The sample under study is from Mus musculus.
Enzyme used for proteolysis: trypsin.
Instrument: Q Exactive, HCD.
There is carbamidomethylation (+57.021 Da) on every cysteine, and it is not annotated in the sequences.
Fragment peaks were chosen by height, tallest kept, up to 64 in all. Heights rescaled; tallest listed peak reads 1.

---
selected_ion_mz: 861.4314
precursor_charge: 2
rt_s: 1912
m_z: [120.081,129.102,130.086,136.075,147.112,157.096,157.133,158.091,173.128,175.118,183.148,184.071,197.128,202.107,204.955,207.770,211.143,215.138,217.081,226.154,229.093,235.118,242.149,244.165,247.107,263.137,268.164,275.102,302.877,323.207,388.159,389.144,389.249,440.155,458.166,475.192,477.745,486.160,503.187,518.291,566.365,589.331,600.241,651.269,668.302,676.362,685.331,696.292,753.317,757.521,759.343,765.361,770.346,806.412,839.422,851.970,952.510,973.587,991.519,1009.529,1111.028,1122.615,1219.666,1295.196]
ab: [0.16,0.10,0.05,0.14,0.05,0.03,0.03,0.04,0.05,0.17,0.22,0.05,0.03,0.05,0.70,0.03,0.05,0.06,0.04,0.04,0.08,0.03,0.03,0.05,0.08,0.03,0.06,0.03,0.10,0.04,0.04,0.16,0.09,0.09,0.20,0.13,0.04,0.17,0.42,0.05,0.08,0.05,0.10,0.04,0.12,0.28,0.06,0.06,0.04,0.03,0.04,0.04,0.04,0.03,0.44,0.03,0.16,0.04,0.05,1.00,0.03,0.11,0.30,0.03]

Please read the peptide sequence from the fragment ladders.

A precursor at m/z 861.4314 with charge 2+ means a neutral mass of 1720.848 Da.

y fragments, read from the C-terminus, starting with one water and one proton (19.018):
y1 175.118: +156.100 = R
y3 389.249: +214.131 = a gap consistent with L/I + T
y4 518.291: +129.042 = E
y5 589.331: +71.040 = A
y6 676.362: +87.031 = S
y7 839.422: +163.060 = Y
y8 952.510: +113.088 = L/I
y9 1009.529: +57.019 = G
y10 1122.615: +113.086 = L/I
y11 1219.666: +97.051 = P
The last y ion falls 502.19 short of MH+, which corresponds to residues left unassigned

In the b series, reading runs from the N-terminus and begins at a proton (1.007):
b? 275.102: +274.095 = residues left unassigned
b? 389.144: +114.042 = N
b? 503.187: +114.043 = N
b? 600.241: +97.054 = P
b? 770.346: +170.105 = a gap consistent with A + V, or G + L/I

Reading, N- to C-terminus: [274.095 Da]NNPLGLYSAE[214.131 Da]R (unresolved stretches are given as masses). Any L could be I.

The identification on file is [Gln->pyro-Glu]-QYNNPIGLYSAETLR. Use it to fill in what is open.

[Gln->pyro-Glu]-QY weighs 274.095, for the gap of 274.095.
TL weighs 214.132, for the gap of 214.131.
Calculated mass 1720.842 Da; observed 1720.848 Da.

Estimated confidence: fairly confident
Fragment ions:
- 136.075: imm Y
- 158.091: y1-NH3
- 175.118: y1
- 183.148: int PI-CO
- 197.128: int TL-H2O
- 211.143: int PI
- 215.138: int TL
- 229.093: int NN
- 247.107: a2
- 268.164: int PIG
- 275.102: b2
- 389.144: b3
- 389.249: y3
- 475.192: a4
- 486.160: b4-NH3
- 503.187: b4
- 518.291: y4
- 589.331: y5
- 600.241: b5
- 676.362: y6
- 696.292: b6-NH3
- 753.317: b7-NH3
- 770.346: b7
- 839.422: y7
- 952.510: y8
- 991.519: y9-H2O
- 1009.529: y9
- 1122.615: y10
- 1219.666: y11